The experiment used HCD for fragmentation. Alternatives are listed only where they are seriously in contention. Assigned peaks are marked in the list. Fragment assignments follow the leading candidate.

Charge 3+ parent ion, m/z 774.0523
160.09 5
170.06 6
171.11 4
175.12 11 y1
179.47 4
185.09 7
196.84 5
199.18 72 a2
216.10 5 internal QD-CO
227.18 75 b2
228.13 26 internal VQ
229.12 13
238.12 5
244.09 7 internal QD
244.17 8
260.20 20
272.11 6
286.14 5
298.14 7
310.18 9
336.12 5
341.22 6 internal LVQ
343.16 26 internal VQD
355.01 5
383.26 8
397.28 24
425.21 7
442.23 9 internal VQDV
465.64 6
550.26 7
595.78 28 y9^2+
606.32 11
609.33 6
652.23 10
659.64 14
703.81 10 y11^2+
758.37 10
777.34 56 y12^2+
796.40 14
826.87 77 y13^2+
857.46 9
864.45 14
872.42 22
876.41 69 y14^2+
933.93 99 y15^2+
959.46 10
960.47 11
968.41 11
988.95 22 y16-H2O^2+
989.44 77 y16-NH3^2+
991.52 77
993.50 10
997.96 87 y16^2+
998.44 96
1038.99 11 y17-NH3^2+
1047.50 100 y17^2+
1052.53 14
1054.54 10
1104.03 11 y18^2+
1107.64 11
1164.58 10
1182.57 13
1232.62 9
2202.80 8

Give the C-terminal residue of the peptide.
That is arginine (R).

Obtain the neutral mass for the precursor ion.
Take the m/z, subtract 1.00728, multiply what remains by 3, and you get 2319.135 Da.

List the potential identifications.
LLVQDVVFTDEMAHFDRER
Probability: 0.99

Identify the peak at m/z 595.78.
Ion: y9^2+. m/z: 595.78. Corresponds to the last 9 residues (EMAHFDRER), charge 2+.

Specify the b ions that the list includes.
b2.

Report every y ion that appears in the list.
y1, y9, y11, y12, y13, y14, y15, y16, y17 and y18.